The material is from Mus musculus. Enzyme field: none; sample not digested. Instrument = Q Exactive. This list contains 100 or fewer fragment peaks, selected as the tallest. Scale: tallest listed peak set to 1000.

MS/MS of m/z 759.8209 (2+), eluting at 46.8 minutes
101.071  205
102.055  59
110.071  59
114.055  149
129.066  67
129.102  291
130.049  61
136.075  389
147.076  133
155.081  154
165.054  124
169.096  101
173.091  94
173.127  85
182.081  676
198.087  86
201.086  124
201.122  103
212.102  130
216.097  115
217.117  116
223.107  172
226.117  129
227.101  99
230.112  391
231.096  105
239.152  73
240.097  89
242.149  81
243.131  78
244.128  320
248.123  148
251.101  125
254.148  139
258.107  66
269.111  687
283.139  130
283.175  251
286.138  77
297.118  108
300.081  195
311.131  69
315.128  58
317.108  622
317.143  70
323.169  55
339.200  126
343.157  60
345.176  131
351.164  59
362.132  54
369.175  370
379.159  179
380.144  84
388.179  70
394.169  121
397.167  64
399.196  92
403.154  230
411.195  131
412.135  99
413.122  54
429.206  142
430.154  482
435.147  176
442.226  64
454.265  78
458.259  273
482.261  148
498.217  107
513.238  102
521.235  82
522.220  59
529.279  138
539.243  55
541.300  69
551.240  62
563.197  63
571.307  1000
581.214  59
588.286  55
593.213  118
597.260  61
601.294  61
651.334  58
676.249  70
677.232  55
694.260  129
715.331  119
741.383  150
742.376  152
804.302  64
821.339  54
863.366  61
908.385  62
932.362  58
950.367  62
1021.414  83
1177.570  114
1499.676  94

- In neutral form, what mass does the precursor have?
  With 1.00728 as the proton mass, (m/z − 1.00728) × 2 = 1517.627 Da.

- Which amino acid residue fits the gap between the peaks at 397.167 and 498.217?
  The match is threonine (T): gap 101.050, residue mass 101.048.

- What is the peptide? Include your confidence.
  (ac)-ASNDYTQQATQSY
Reliability: 0.99

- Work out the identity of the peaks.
  y1 (182.081), y2 (269.111), y3 (397.167), y4 (498.217), b1 (114.055), b2 (201.086), b3 (315.128), b4 (430.154), b5 (593.213), b6 (694.260), b8 (950.367), b9 (1021.414), y2-18 (251.101), y3-18 (379.159), y3-17 (380.144), y5-18 (551.240), b3-18 (297.118), b4-17 (413.122), b6-18 (676.249), b6-17 (677.232), b7-18 (804.302), b8-18 (932.362), a2 (173.091), SND internal (317.108), TQS internal (317.143), ATQS internal (388.179), TQQA internal (429.206), YTQQ internal (521.235), imm(Q) (101.071), imm(Y) (136.075)

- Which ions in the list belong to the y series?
  y1, y2, y3 and y4.

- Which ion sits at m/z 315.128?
  Peak at m/z 315.128, assigned b3: the first 3 residues (ASN), charge 1+.

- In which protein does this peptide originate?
  RNA-binding protein FUS (Fus, P56959), residues 2 to 14; number of other genes with the same peptide: 2.

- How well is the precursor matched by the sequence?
  Referenced to the computed m/z of 759.8208, the error is +0.1 ppm.